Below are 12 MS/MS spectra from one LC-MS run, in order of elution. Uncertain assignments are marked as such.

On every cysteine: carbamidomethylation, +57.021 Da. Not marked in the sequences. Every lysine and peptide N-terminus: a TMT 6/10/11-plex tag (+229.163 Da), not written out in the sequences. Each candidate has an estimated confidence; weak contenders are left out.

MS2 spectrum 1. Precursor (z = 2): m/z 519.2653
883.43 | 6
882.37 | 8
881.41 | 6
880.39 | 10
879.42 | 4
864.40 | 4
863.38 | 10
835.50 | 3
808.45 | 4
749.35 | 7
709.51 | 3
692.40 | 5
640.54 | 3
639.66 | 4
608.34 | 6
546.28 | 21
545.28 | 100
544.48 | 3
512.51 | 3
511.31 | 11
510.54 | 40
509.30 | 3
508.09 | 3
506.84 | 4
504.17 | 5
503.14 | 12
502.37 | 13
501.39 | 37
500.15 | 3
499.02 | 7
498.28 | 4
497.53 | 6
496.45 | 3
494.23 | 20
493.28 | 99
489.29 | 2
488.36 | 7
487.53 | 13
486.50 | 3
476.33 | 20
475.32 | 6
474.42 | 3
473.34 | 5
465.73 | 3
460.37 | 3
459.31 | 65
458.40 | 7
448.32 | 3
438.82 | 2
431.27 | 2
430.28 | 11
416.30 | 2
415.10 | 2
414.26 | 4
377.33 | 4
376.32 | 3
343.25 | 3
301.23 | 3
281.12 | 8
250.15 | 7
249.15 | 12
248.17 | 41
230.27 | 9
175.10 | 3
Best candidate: AEDFGNR (0.98)
Protein: Endoplasmic reticulum mannosyl-oligosaccharide 1,2-alpha-mannosidase (MAN1B1, Q9UKM7)
Protein's organism: Homo sapiens
Residues whose order the peaks leave open: none
Matched peaks:
ion	m/z
y1 +R	175.10
y4 +FGN	493.28
y5 +D	608.34
b1 +A	301.23
b2 +E	430.28
b3 +D	545.28
b4 +F	692.40
b5 +G	749.35
b6 +N	863.38
precursor-H2O^2	510.54
b2 M+1	431.27
y4 M+1	494.23
b3 M+1	546.28
b6 M+1	864.40

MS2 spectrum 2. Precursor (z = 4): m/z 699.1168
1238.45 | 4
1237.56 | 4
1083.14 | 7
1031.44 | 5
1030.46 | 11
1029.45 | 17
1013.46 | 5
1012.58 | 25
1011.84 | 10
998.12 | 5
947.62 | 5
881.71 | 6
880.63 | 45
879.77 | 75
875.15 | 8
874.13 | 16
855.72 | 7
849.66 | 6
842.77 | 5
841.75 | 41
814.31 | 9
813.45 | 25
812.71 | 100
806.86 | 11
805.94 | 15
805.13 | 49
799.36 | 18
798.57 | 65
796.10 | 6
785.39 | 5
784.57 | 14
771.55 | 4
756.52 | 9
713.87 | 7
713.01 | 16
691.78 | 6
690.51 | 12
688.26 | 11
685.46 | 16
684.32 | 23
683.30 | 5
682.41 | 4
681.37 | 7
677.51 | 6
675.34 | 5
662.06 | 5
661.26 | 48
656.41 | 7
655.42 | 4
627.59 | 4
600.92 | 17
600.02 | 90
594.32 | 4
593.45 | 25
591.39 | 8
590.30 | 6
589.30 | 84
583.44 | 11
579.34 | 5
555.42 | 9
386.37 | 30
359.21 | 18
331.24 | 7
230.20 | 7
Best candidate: EPVEETDRPSPEPSNEAAKPR (0.99)
Protein: Opioid growth factor receptor-like protein 1 (OGFRL1, Q5TC84)
Protein's organism: Homo sapiens
Residues whose order the peaks leave open: P2-V3, T6-D7, P11-E12, P13-N15, P20-R21
Matched peaks:
ion	m/z
y5	771.55
y5^2	386.37
y9^2	600.02
y11^2 +PE	713.01
y12^2 +S	756.52
y13^2 +P	805.13
y14^3 +R	589.30
y16^3 +TD	661.26
y20^3	812.71
b1 +E	359.21
b3 +PV	555.42
b4 +E	684.32
b5 +E	813.45
b7 +TD	1029.45
b8^2 +R	593.45
b12^2	798.57
b15^2 +PSN	947.62
b16^2 +E	1011.84
b18^2 +AA	1083.14
b19^3 +K	841.75
a1	331.24
y14-H2O^2 or b20^3	874.13
b5 M+1	814.31
b7 M+1	1030.46

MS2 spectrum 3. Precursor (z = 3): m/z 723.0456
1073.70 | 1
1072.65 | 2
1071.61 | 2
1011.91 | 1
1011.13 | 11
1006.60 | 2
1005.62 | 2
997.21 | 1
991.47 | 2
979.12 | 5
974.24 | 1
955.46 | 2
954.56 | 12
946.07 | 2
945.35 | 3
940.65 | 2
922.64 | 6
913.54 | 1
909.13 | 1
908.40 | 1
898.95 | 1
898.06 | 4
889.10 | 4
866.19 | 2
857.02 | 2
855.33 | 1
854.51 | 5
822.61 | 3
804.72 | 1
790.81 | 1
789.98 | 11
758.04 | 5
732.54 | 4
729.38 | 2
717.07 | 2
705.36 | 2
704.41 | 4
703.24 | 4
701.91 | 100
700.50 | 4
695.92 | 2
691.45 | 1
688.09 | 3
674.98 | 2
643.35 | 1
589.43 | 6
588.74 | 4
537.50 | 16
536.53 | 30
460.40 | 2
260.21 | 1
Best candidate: TQEETEDPSVIGEFK (0.65); alternatively TEEVWMGTWRPHRPR (0.15)
Different peptides fit this precursor.
Matched peaks (best match):
ion	m/z
y5	822.61

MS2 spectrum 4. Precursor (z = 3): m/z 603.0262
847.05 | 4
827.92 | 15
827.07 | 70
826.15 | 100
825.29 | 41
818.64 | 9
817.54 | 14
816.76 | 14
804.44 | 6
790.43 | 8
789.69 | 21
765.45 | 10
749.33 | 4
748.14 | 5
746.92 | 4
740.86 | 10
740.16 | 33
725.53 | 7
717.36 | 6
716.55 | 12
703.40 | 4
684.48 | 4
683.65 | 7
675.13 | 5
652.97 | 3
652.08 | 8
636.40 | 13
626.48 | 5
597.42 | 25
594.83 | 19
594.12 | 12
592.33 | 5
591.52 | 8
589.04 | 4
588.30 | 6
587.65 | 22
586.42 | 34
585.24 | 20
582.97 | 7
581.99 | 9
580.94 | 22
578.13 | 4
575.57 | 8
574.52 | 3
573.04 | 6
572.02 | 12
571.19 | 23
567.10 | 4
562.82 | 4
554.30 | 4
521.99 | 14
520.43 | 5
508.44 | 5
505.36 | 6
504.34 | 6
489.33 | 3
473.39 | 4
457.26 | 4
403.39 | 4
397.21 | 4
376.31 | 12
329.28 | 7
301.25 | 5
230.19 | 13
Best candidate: VLNKEEMEK (0.99)
Protein: Caspase-1 (CASP1, P29466)
Protein's organism: Homo sapiens
Residues whose order the peaks leave open: K4-E5
Matched peaks:
ion	m/z
y1 +K	376.31
y3 +ME	636.40
y4 +E	765.45
y6^2 +KE	626.48
y7^2 +N	683.65
y8^2 +L	740.16
b1 +V	329.28
b5^2	521.99
b6^2 +E	586.42
b7^2 +M	652.08
b8^2 +E	716.55
a1	301.25
precursor-H2O^3	597.42

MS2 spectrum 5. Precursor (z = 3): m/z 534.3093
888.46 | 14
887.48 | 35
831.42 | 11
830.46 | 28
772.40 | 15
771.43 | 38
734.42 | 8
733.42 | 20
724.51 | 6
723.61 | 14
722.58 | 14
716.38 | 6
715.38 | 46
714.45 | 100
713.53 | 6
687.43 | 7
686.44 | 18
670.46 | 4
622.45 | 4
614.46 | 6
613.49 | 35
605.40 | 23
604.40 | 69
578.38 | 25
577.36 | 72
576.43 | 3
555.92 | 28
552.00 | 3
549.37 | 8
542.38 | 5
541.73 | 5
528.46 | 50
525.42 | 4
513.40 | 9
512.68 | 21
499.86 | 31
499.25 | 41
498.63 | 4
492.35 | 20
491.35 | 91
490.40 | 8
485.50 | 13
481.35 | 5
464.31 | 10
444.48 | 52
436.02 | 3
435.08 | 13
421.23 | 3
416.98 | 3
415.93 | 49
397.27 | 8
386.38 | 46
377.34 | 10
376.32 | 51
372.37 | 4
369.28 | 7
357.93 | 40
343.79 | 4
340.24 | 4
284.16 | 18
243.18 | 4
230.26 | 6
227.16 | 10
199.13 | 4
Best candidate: SFLHGPELDK (0.99)
Protein: CD70 antigen (CD70, P32970)
Protein's organism: Homo sapiens
Residues whose order the peaks leave open: S1-F2
Matched peaks:
ion	m/z
y1 +K	376.32
y2 +D	491.35
y3 +L	604.40
y4 +E	733.42
y5 +P	830.46
y5^2	415.93
y6 +G	887.48
y6^2	444.48
y7^2 +H	512.68
b2 +SF	464.31
b3 +L	577.36
b4 +H	714.45
b4^2	357.93
b5 +G	771.43
b5^2	386.38
b7^2 +PE	499.25
b8^2 +L	555.92
b9^2 +D	613.49
a3	549.37
a4	686.44
precursor-H2O^3	528.46
y1 M+1	377.34
y2 M+1	492.35
b3 M+1	578.38
y3 M+1	605.40
b4 M+1	715.38
y4 M+1	734.42
b5 M+1	772.40
y5 M+1	831.42
y6 M+1	888.46

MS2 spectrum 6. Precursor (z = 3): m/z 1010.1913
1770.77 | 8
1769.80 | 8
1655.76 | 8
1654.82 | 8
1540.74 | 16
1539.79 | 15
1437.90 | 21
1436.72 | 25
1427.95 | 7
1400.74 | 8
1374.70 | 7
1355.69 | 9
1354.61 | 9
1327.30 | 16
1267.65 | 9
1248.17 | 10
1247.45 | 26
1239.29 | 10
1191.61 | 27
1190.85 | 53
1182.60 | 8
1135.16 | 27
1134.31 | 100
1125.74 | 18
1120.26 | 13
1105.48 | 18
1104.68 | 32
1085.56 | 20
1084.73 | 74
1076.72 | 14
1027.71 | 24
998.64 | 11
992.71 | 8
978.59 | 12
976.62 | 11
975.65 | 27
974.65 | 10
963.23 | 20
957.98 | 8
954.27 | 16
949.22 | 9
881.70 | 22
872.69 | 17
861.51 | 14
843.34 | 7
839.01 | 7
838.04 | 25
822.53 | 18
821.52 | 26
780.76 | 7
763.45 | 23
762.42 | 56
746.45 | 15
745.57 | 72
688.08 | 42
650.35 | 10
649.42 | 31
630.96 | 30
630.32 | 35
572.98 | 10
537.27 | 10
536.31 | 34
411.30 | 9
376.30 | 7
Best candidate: FSKPPEDDDANSYENVLICK (0.99)
Protein: Linker for activation of T-cells family member 2 (LAT2, Q9GZY6)
Protein's organism: Homo sapiens
Residues whose order the peaks leave open: F1-K3, P4-E6
Matched peaks:
ion	m/z
y1 +K	376.30
y2 +C	536.31
y3 +I	649.42
y4 +L	762.42
y5 +V	861.51
y6 +N	975.65
y7 +E	1104.68
y8 +Y	1267.65
y9 +S	1354.61
y11 +AN	1539.79
y12 +D	1654.82
y13 +D	1769.80
b3 +FSK	821.52
b3^2	411.30
b6^2 +PPE	572.98
b7^2 +D	630.32
b8 +D	1374.70
b8^2	688.08
b9^2 +D	745.57
b10^2 +A	780.76
b11^2 +N	838.04
b12^2 +S	881.70
b13^2 +Y	963.23
b14^2 +E	1027.71
b15^2 +N	1084.73
b16^2 +V	1134.31
b17^2 +L	1190.85
b18^2 +I	1247.45
b19^2 +C	1327.30
b12-H2O^2	872.69
b5-NH3 or y15-H2O^2	998.64
y2 M+1	537.27
y3 M+1	650.35
y4 M+1	763.45
y6 M+1	976.62
y7 M+1	1105.48
y9 M+1	1355.69
y11 M+1	1540.74
y12 M+1	1655.76
y13 M+1	1770.77

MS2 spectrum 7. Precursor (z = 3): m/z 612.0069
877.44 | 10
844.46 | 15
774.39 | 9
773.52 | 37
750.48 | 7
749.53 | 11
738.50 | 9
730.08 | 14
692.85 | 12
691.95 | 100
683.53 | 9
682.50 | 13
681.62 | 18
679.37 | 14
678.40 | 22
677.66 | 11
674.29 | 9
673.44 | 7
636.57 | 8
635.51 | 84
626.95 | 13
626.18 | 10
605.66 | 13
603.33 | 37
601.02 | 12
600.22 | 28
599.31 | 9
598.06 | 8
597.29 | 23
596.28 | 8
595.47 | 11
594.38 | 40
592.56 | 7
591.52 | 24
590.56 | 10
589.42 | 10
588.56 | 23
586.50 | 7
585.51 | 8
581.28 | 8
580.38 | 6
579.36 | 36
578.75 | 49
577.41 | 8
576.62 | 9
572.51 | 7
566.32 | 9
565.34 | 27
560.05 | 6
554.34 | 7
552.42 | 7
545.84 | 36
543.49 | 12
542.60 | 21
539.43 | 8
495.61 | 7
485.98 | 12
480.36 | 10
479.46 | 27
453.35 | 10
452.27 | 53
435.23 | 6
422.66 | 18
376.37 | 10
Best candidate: ADANTAAIQAILYNR (0.90)
Protein: NADH-ubiquinone oxidoreductase chain 5 (MT-ND5, P03915)
Protein's organism: Homo sapiens
Residues whose order the peaks leave open: A1-A7, Y13-R15
Matched peaks:
ion	m/z
y3 +YNR	452.27
y4 +L	565.34
y5 +I	678.40
y6 +A	749.53
y7 +Q	877.44
b7	844.46
b7^2	422.66
b8^2 +I	479.46
b10^2 +QA	578.75
b11^2 +I	635.51
b12^2 +L	691.95
y3-NH3	435.23
b13^2 or b6	773.52
y3 M+1	453.35
y4 M+1	566.32

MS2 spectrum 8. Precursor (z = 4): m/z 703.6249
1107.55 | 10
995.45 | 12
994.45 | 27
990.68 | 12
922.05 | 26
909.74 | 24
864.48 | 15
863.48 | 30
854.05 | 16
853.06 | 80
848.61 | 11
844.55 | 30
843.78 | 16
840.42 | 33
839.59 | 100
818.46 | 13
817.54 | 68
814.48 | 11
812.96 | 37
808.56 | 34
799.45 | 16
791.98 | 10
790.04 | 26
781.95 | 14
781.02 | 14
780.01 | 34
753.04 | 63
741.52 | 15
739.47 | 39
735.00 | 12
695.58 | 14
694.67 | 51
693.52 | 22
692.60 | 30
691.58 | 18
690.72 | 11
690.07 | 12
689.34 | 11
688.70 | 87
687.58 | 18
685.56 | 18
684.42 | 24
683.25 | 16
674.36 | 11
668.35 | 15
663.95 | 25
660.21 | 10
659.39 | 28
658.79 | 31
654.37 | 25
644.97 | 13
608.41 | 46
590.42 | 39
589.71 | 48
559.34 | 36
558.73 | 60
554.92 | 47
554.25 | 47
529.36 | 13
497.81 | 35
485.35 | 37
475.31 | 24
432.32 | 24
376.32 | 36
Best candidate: AITYNAMLAETSTVFHQNDVK (0.99)
Protein: Transmembrane protein 70, mitochondrial (TMEM70, Q9BUB7)
Protein's organism: Homo sapiens
Residues whose order the peaks leave open: A1-N5, T11-T13, Q17-N18
Matched peaks:
ion	m/z
y1 +K	376.32
y2 +V	475.31
y3 +D	590.42
y6^2 +HQN	485.35
y8^2 +VF	608.41
y11^2 +TST	753.04
y12^2 +E	817.54
y13^2 +A	853.06
y14^2 +L	909.74
y16^3 +AM	674.36
b6	863.48
b7 +M	994.45
b8 +L	1107.55
b10^2 +AE	654.37
b14^2	848.61
b15^2 +F	922.05
b16^2 +H	990.68
y5-H2O	814.48
b12-H2O^2	739.47
b13-H2O^2	790.04
b14-H2O^2	839.59
b6 M+1	864.48
b7 M+1	995.45

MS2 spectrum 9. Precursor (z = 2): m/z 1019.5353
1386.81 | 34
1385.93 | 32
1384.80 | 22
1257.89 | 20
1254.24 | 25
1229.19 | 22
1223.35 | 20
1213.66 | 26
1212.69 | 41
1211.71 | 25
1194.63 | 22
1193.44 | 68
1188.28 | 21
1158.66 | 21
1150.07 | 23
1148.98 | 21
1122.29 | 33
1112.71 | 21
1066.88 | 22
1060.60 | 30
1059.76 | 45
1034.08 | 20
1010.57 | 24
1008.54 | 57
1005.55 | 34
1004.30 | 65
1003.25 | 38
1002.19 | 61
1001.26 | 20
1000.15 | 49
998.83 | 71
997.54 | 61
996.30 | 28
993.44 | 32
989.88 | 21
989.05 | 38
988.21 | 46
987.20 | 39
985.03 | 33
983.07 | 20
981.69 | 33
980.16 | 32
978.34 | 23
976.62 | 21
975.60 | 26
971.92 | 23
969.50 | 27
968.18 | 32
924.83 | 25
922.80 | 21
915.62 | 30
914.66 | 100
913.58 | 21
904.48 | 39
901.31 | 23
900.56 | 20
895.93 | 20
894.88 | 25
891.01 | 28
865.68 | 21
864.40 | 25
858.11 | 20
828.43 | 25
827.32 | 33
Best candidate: YYVGDTMDVLFEK (0.50)
Matched peaks:
ion	m/z
y8	1211.71
b5	827.32
b7 +TM	1059.76
b10 +DVL	1386.81
precursor-H2O^2	1010.57
b7 M+1	1060.60

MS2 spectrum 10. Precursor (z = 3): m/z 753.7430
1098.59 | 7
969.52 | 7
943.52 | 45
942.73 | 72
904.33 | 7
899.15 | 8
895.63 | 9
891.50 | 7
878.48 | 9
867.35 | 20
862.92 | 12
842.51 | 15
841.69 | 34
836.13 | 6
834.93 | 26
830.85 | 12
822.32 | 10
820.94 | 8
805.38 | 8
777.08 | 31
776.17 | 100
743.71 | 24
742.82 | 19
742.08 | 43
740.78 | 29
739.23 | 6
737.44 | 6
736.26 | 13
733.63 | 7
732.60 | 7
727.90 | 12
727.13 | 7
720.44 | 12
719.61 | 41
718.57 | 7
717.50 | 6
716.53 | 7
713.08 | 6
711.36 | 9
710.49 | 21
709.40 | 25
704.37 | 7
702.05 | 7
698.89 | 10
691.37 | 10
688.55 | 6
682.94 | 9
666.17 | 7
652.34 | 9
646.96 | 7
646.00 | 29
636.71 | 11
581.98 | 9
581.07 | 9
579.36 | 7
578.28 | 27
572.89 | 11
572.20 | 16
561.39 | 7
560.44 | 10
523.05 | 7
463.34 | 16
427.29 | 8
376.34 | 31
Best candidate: AVNYVGAGTVEFIMDSK (0.99)
Protein: Methylcrotonoyl-CoA carboxylase subunit alpha, mitochondrial (MCCC1, Q96RQ3)
Protein's organism: Homo sapiens
Residues whose order the peaks leave open: A1-V5, G6-V10
Matched peaks:
ion	m/z
y1 +K	376.34
y2 +S	463.34
y3 +D	578.28
y4 +M	709.40
y6 +FI	969.52
y7 +E	1098.59
y12^2	742.08
b11^2	646.00
b12^2 +F	719.61
b13^2 +I	776.17
b14^2 +M	841.69
b15^2 +D	899.15
b16^2 +S	942.73
y4-H2O	691.37
y3 M+1	579.36

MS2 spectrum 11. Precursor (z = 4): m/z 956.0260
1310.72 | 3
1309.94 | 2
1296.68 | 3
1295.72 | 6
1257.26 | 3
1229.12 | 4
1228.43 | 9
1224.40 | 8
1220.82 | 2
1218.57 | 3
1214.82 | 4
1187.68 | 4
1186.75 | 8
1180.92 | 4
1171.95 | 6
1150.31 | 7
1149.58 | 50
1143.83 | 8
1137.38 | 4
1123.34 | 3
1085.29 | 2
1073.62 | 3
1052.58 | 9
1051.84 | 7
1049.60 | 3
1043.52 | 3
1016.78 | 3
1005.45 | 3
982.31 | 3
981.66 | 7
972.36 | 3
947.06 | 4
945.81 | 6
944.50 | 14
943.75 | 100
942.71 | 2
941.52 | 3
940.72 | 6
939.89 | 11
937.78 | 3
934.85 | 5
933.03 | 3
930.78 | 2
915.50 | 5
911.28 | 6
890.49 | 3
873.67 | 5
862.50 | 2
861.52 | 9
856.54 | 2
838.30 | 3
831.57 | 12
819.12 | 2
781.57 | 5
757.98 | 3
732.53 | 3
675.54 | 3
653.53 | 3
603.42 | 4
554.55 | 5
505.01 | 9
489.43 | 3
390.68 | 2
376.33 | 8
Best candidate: YIKDDVILNEPSADAPAALYQTIEENIK (0.90)
Protein: Integral membrane protein 2B (ITM2B, Q9Y287)
Protein's organism: Homo sapiens
Residues whose order the peaks leave open: I2-E10, P11-D14, A15-L19, Q21-I23
Matched peaks:
ion	m/z
y1 +K	376.33
y2 +I	489.43
y3 +N	603.42
y4 +E	732.53
y5 +E	861.52
y27^3	1143.83
b10^2	831.57
b14^2	1016.78
b19^2	1228.43
b20^2 +Y	1309.94
b27^3	1149.58
y8-NH3	1186.75
y5 M+1	862.50
y8-NH3 M+1	1187.68

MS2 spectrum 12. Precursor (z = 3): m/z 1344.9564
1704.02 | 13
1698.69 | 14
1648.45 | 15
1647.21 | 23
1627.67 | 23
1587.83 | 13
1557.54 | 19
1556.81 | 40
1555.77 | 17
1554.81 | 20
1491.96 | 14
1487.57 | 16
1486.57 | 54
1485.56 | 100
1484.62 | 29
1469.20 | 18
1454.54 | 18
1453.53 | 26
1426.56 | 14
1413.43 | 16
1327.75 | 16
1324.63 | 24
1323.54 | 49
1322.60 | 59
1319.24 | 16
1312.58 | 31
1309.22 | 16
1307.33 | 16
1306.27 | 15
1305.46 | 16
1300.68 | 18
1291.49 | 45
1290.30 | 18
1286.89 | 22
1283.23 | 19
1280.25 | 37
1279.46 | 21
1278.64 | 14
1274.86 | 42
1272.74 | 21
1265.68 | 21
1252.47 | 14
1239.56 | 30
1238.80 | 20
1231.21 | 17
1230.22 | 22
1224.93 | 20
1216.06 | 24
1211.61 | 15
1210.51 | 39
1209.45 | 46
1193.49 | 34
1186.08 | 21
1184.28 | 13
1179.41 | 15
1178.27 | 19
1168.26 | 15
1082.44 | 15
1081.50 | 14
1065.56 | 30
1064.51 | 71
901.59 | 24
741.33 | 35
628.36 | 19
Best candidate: SPLTICYPEYTGSNTYEEAAAYIQCQFEDLNR (0.90)
Protein: Guanine nucleotide-binding protein G(i) subunit alpha-3 (GNAI3, P08754)
Protein's organism: Homo sapiens
Residues whose order the peaks leave open: S1-T4, P8-Y10, G12-A19, C25-R32
Matched peaks:
ion	m/z
y8	1081.50
y9 +Q	1209.45
y10 +I	1322.60
y11 +Y	1485.56
y13 +AA	1627.67
b4	628.36
b5 +I	741.33
b6 +C	901.59
b7 +Y	1064.51
b10 +PEY	1453.53
b11 +T	1554.81
b21^2	1274.86
y10-NH3	1305.46
b20-H2O^2	1230.22
b21-H2O^2	1265.68
b18^2 or y19^2	1168.26
b25^2 or y12	1556.81
y14 or b13	1698.69
b7 M+1	1065.56
y9 M+1	1210.51
y10-NH3 M+1	1306.27
y10 M+1	1323.54
b10 M+1	1454.54
y11 M+1	1486.57
b11 M+1	1555.77

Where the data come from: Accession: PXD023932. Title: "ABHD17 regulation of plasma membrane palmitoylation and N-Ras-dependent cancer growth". The sample comes from Homo sapiens. Sample details: strain: OCI-AML3; material: cells. Proteolysis: trypsin. MS2 fragmentation method: CID. Expect fragment mass errors of up to 0.5 m/z.